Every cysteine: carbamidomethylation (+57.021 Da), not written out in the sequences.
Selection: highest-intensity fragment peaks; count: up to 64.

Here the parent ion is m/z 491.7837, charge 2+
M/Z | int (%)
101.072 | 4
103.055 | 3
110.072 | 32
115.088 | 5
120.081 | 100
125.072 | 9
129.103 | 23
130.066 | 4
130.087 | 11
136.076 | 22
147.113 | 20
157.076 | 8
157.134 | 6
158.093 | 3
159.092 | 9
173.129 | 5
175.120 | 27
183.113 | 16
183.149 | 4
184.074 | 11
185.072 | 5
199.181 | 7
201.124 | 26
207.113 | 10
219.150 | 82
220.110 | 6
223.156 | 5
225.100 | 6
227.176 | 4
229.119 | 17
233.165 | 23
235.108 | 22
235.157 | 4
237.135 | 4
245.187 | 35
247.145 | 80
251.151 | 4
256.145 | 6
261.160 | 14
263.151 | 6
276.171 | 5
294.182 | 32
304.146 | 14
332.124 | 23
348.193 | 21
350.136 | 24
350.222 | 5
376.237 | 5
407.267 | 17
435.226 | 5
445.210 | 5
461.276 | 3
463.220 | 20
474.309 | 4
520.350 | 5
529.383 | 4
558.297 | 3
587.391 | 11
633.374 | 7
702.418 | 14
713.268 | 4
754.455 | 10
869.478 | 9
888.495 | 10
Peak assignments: immonium F (120.08); y2 (294.18); a2 (201.12); int(DSF) (350.14); int(DSF-18) (332.12); y1-18 (129.10); int(SFI) (348.19); y1 (147.11); b4 (463.22); b2 (229.12); y3 (407.27); y1-17 (130.09); y6 (754.46); y7 (869.48); y4 (520.35); y2-18 (276.17); b4-18 (445.21); a4 (435.23); b5-18 (558.30); int(SFII) (461.28)
Top hit: IDSFIIFK 99%
Elemental formula: C49H75N9O12; Precursor mass error: -0.7 ppm; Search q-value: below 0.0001; Source protein: Heat shock protein 78 (hsp78, Q7SDI0); Position in protein: 692-699; Species: Neurospora crassa; Observed mass: 981.553 Da

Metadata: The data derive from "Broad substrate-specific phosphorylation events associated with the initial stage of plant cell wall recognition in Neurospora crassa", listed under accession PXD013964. Origin (species): Neurospora crassa. Sample conditions: strain: FGSC 2489; genotype: wild type; medium: Vogel's salts, pre-grown on 2% sucrose; treatment: cellobiose; dose: 0.5%; time: 2 minute. Enzymatic digestion was performed using trypsin. Instrument: Q Exactive.